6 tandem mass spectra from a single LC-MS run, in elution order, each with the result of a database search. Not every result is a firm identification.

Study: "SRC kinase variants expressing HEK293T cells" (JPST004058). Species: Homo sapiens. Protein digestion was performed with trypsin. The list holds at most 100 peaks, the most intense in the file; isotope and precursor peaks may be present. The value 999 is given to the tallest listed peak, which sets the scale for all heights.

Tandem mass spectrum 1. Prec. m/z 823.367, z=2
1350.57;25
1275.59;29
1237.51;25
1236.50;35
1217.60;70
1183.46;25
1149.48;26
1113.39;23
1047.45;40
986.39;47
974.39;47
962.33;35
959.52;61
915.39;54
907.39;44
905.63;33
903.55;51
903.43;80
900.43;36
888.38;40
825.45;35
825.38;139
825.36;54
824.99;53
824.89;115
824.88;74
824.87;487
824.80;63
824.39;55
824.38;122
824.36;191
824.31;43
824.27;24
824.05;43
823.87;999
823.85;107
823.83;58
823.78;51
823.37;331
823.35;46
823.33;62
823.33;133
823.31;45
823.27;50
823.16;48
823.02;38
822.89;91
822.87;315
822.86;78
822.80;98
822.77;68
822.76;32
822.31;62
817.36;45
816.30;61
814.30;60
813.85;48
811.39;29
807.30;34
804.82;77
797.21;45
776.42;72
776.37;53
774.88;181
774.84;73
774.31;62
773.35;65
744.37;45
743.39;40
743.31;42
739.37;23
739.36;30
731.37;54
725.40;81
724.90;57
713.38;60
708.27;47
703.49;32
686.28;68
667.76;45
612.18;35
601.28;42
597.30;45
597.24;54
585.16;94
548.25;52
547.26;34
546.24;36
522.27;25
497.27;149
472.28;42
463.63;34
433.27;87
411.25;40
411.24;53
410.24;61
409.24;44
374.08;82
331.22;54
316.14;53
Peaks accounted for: no assignments
Suggested sequence: unknown

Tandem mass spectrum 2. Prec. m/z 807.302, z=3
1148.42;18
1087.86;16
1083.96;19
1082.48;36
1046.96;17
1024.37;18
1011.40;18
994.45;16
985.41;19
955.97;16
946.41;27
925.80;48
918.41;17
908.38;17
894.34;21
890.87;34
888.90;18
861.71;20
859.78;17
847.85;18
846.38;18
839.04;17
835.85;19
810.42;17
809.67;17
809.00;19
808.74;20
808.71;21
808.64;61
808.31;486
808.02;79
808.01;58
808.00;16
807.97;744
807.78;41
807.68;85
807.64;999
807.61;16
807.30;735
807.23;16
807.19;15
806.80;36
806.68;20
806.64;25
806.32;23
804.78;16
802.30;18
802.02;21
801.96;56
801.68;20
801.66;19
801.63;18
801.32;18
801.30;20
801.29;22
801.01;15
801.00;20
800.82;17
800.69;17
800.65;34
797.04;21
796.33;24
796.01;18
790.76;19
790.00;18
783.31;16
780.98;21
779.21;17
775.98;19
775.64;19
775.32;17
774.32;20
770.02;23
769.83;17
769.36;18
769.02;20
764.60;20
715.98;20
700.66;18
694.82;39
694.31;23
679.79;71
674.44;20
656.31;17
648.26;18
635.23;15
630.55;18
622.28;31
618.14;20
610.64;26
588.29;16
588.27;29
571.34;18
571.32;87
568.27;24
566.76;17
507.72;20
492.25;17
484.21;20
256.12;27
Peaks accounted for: y5+ at 571.32, y10++ at 622.28, y11++ at 679.79, b6-H2O+ at 801.29, y12++ at 801.30, parent+++ at 807.30, parent+++ M+1 at 807.64, parent+++ M+2 at 807.97
Suggested sequence: KFY[+79.9663]DANY[+79.9663]DGKEY[+79.9663]DPVEAR
Match probability: 45%

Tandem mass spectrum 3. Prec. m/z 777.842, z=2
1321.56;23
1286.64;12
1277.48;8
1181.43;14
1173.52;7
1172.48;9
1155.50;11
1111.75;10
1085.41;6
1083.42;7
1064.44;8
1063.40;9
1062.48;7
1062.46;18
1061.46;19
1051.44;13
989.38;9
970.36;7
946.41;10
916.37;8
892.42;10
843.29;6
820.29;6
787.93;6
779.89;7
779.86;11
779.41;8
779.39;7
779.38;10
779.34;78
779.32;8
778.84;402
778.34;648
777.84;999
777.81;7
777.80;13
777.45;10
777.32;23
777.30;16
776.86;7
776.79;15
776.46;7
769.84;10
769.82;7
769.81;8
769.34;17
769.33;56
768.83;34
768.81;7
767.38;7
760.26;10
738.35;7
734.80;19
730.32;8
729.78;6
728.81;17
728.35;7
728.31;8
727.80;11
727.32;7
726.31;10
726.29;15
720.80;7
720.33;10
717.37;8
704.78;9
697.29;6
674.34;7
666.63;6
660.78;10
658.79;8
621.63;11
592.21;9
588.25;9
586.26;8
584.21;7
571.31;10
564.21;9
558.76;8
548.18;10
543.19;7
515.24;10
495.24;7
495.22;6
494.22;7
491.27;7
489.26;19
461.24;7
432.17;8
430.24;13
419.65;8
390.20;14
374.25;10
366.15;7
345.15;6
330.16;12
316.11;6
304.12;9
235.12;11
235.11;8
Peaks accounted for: b2+ at 235.12, b3+ at 366.15, b6++ at 419.65, y4+ at 489.26, b4+ at 494.22, y5-NH3+ at 571.31, y9-H2O++ at 586.26, y10++ at 660.78, b11++ at 704.78, y6+ at 717.37, y11-NH3++ at 720.80, parent-H2O++ at 768.83, parent-NH3++ at 769.33, parent-NH3++ M+1 at 769.82, parent++ at 777.84, parent++ M+1 at 778.34, parent++ M+2 at 778.84, parent++ M+3 at 779.34, b6-H2O+ at 820.29, y8+ at 1061.46, y8+ M+1 at 1062.46, y9-NH3+ at 1172.48, b9+ at 1181.43, b10-NH3+ at 1277.48
Suggested sequence: PHMQTY[+79.9663]EVDLNK
Match probability: 99%
Theoretical neutral mass: 1553.6585 Da; Cleavages seen: 7 of 11; Residues whose order the peaks leave open: P1-H2, T5-Y6, E7-V8, L10-N11

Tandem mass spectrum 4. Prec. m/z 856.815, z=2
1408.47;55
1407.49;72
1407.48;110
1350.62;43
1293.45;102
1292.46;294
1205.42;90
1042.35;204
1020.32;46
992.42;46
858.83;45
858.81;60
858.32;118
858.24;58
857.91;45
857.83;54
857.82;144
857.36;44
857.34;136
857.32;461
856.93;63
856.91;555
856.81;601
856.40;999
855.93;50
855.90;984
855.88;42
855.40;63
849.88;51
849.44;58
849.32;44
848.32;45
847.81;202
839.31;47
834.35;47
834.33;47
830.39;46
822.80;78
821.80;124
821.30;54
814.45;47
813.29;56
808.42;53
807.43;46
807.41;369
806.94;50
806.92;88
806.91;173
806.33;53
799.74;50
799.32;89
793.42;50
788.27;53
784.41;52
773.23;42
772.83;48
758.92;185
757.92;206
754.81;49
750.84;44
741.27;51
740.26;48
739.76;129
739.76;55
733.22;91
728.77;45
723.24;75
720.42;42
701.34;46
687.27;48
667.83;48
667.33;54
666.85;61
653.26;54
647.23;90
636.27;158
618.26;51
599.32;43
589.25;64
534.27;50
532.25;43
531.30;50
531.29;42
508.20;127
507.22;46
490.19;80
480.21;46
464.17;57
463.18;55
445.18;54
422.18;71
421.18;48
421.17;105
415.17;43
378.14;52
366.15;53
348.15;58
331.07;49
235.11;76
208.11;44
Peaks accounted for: b4+ at 421.18, a5+ at 480.21, b5-H2O+ at 490.19, y5+ at 507.22, b5+ at 508.20, y6-H2O+ at 618.26, y6+ at 636.27, b6-H2O+ at 653.26, y12++ at 739.76, y12++ M+1 at 740.26, a7+ at 806.33, y13++ at 821.30, b7+ at 834.33, parent-H2O++ at 847.81, parent-H2O++ M+1 at 848.32, parent++ at 856.81, parent++ M+1 at 857.32, parent++ M+2 at 857.82, y8+ at 1042.35, y9+ at 1205.42, y10+ at 1292.46, y11+ at 1407.48, y11+ M+1 at 1408.47
Suggested sequence: AYADSYYY[+79.9663]EDGGMK
Match probability: 75%
Could also be: AYADSYY[+79.9663]YEDGGMK - 20%

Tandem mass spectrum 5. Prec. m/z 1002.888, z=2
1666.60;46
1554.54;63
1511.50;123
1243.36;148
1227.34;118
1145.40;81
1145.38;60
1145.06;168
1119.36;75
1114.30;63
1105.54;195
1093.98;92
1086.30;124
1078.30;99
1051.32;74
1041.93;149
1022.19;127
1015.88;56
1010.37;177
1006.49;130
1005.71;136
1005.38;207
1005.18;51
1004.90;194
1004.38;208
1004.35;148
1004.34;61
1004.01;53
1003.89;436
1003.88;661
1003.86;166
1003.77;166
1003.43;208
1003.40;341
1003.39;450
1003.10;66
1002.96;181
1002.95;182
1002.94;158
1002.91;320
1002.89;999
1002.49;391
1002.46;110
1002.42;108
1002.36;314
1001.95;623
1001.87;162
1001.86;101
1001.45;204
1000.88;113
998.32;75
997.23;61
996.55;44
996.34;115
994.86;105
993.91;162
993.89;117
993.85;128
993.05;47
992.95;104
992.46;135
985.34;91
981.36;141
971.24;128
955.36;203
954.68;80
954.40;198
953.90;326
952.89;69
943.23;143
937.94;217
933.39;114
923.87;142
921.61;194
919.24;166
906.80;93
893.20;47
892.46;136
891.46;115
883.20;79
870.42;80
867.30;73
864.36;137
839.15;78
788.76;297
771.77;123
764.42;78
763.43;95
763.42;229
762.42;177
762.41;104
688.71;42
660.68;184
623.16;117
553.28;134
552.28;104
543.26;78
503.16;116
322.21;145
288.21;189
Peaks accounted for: no assignments
Suggested sequence: not identified

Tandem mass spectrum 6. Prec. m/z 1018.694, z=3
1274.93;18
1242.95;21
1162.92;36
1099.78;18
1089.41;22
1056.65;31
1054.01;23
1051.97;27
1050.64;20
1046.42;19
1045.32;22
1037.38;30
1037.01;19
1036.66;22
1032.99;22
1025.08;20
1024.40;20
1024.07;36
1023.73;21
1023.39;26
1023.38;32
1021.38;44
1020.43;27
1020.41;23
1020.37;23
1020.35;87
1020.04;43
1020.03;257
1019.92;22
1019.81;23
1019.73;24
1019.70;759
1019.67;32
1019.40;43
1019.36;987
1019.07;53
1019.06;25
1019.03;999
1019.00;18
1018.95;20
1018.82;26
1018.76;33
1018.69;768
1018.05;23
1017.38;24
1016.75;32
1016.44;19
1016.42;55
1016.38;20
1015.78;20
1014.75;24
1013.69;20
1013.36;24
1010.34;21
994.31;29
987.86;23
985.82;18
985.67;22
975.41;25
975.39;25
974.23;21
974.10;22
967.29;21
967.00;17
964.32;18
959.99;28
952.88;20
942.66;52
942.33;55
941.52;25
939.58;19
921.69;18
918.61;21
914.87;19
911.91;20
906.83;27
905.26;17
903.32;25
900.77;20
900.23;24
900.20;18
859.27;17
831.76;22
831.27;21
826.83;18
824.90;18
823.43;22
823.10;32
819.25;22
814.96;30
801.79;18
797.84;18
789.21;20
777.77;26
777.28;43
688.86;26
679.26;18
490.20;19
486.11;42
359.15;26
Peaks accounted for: b4+ at 359.15, b5+ at 490.20, y9++ at 679.26, b8-H2O+ at 859.27, y20+++ at 942.33, y20+++ M+1 at 942.66, b9+ at 964.32, parent+++ at 1018.69, y14-NH3++ at 1037.38, y15++ at 1089.41
Suggested sequence: SAAEMY[+79.9663]GSSFDLDY[+79.9663]DFQRDY[+79.9663]YDR
Match probability: 10%
Could also be: SAAEMY[+79.9663]GSSFDLDYDFQRDY[+79.9663]Y[+79.9663]DR - 10%; SAAEMY[+79.9663]GSSFDLDY[+79.9663]DFQRDYY[+79.9663]DR - 10%